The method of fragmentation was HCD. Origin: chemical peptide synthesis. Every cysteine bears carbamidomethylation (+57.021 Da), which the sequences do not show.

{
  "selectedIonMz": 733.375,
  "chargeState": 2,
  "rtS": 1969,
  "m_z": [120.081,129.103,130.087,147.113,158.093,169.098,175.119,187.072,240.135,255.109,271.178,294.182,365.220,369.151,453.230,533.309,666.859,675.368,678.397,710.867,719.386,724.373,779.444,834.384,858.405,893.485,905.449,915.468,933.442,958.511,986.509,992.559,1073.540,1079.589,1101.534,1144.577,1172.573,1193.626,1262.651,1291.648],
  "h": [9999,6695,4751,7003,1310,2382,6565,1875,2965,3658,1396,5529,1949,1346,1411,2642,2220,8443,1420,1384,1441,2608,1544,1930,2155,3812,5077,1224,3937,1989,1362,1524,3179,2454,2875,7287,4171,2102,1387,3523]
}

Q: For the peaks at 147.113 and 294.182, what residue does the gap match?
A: The residue mass of phenylalanine (F) is 147.068, which matches the gap of 147.069.

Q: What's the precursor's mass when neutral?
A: By the relation M = (m/z − 1.00728) × 2, M is 1464.735 Da.

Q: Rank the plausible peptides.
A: ADAESFRGVPAAFK [secure]

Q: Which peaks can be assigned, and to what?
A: 120.08 Imm-F, 129.10 y(1)-H2O, 130.09 y(1)-NH3, 147.11 y(1), 169.10 int PA, 187.07 b(2), 240.14 int PAA, 294.18 y(2), 365.22 y(3), 533.31 y(5), 724.37 precursor-H2O^2, 834.38 b(8), 905.45 a(9), 933.44 b(9), 992.56 y(9), 1073.54 a(11), 1101.53 b(11), 1144.58 a(12), 1172.57 b(12), 1262.65 y(12)-NH3

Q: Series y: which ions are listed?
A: y1, y2, y3, y5 and y9.

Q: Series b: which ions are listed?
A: b2, b8, b9, b11 and b12.